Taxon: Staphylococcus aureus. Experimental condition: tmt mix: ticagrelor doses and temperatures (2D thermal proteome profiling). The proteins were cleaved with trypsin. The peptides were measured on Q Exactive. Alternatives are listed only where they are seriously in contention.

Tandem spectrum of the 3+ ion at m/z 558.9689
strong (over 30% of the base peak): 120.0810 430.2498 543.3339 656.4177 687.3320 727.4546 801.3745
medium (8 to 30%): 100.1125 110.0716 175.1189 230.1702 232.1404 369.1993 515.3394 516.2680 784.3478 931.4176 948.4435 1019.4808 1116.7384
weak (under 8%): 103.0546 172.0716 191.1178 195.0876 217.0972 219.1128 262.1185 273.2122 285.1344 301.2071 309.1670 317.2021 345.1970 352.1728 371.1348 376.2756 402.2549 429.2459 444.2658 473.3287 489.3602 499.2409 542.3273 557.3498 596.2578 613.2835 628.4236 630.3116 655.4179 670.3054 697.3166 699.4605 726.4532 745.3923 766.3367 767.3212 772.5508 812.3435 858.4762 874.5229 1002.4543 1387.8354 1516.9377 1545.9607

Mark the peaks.
175.1189 y1 +R, 232.1404 y2 +G, 369.1993 y3 +H, 516.2680 y4 +F, 630.3116 y5 +N, 687.3320 y6 +G, 801.3745 y7 +N, 948.4435 y8 +F, 1019.4808 y9 +A, 301.2071 b1 +[TMT6plex]-A, 430.2498 b2 +E, 543.3339 b3 +I, 656.4177 b4 +I, 727.4546 b5 +A, 874.5229 b6 +F, 352.1728 y3-NH3, 499.2409 y4-NH3, 613.2835 y5-NH3, 670.3054 y6-NH3, 784.3478 y7-NH3, 931.4176 y8-NH3, 1002.4543 y9-NH3, 273.2122 a1, 402.2549 a2, 515.3394 a3, 628.4236 a4, 699.4605 a5, 172.0716 int. NG, 191.1178 int. AF-CO, 195.0876 int. HG, 219.1128 int. AF, 262.1185 int. FN, 285.1344 int. FH, 110.0716 imm. H, 120.0810 imm. F, 230.1702 cleaved tag

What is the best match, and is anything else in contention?
[TMT6plex]-AEIIAFNGNFHGR, probability 99%

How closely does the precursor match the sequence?
Theory gives m/z 558.9686; the error is then +0.5 ppm.

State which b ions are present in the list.
b1, b2, b3, b4, b5 and b6.

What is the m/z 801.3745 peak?
The signal at m/z 801.3745 corresponds to y7, namely the last 7 residues (NGNFHGR), charge 1+.

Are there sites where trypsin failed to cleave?
Missed cleavages: none.